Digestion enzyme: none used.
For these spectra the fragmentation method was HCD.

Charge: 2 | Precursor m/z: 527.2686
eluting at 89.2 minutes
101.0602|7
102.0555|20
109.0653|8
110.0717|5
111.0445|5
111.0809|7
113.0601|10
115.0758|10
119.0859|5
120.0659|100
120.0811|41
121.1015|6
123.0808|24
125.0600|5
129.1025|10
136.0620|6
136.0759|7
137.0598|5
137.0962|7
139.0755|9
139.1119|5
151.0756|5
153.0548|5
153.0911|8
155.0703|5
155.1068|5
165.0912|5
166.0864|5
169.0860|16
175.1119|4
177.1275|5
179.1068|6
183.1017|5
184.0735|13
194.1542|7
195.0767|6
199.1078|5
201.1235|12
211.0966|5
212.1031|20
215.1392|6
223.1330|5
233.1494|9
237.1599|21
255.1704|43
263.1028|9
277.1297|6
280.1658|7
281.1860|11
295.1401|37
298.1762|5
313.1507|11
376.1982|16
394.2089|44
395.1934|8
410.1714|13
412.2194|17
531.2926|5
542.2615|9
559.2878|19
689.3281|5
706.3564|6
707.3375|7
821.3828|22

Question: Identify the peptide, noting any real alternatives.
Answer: NPTVFFDIT [99%]

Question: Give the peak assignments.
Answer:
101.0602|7 ?
102.0555|20 y1-18
109.0653|8 ?
110.0717|5 ?
111.0445|5 ?
111.0809|7 ?
113.0601|10 ?
115.0758|10 ?
119.0859|5 ?
120.0659|100 y1
120.0811|41 imm F
121.1015|6 ?
123.0808|24 ?
125.0600|5 ?
129.1025|10 ?
136.0620|6 ?
136.0759|7 ?
137.0598|5 ?
137.0962|7 ?
139.0755|9 ?
139.1119|5 ?
151.0756|5 ?
153.0548|5 ?
153.0911|8 ?
155.0703|5 ?
155.1068|5 ?
165.0912|5 ?
166.0864|5 ?
169.0860|16 ?
175.1119|4 ?
177.1275|5 ?
179.1068|6 ?
183.1017|5 ?
184.0735|13 ?
194.1542|7 ?
195.0767|6 b2-17
199.1078|5 int. PT
201.1235|12 int. TV
211.0966|5 ?
212.1031|20 b2
215.1392|6 y2-18
223.1330|5 ?
233.1494|9 y2
237.1599|21 ?
255.1704|43 ?
263.1028|9 int. FD
277.1297|6 ?
280.1658|7 int. PTV-18
281.1860|11 ?
295.1401|37 b3-18
298.1762|5 int. PTV
313.1507|11 b3
376.1982|16 ?
394.2089|44 b4-18
395.1934|8 b4-17
410.1714|13 int. FFD
412.2194|17 b4
531.2926|5 a5
542.2615|9 b5-17
559.2878|19 b5
689.3281|5 b6-17
706.3564|6 b6
707.3375|7 int. PTVFFD
821.3828|22 b7

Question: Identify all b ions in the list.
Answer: b2, b3, b4, b5, b6 and b7.